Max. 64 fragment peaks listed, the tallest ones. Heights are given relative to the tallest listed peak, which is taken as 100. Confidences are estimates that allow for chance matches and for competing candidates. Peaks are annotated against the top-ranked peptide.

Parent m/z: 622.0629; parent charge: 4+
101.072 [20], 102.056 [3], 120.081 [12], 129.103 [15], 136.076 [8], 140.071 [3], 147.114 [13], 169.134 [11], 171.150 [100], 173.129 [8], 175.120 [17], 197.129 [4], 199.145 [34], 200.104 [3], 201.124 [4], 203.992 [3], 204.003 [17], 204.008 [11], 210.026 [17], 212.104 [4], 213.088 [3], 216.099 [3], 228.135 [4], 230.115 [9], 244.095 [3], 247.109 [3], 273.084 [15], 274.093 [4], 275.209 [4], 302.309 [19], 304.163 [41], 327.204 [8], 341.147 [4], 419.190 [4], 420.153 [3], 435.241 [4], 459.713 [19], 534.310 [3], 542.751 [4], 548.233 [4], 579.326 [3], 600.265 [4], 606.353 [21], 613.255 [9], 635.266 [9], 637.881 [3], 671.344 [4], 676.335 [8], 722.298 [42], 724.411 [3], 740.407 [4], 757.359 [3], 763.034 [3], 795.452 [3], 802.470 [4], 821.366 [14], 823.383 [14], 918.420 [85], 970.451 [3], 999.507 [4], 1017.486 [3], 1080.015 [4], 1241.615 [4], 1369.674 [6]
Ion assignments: y1 +R 175.120 | y2 +E 304.163 | y3 +D 419.190 | y4 +E 548.233 | y5 +S 635.266 | y6 +S 722.298 | y7 +V 821.366 | y8 +P 918.420 | y8²⁺ 459.713 | y9 +V 1017.486 | y19²⁺ 1080.015 | y20³⁺ +Q 763.034 | b2 +VV 199.145 | b3 +Q 327.204 | a2 171.150 | int VP-CO 169.134 | int VP 197.129 | int QT-H2O 212.104 | int PD 213.088 | int DQ-CO 216.099 | int VQ 228.135 | int QT 230.115 | int DQ 244.095 | int PDQ 341.147 | imm Q 101.072 | imm E 102.056
Candidates, best first:
1) VVQTDETARKPDQVPVSSEDER (firm)
PTMs: none
Elemental formula: C102H169N31O41
Explained intensity: 63%
Bonds covered: 11 of 21
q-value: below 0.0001
From protein: Ubiquitin-like modifier-activating enzyme 6 (UBA6, A4FV03)
Location: 801-822
Species: Bos taurus

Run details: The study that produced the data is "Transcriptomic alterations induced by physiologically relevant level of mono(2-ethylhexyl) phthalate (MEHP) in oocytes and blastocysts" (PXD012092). The biological material was derived from Bos taurus. Pooled oocytes lysed in 8 M urea, reduced, alkylated, trypsin digested, desalted on Oasis HLB; nanoAcquity UPLC with a T3 HSS C18 column and a 155 min gradient; Q Exactive HF, DDA Top20. Experimental condition: material: in vitro matured oocytes (pool of 200). The peptides come from proteins digested with trypsin.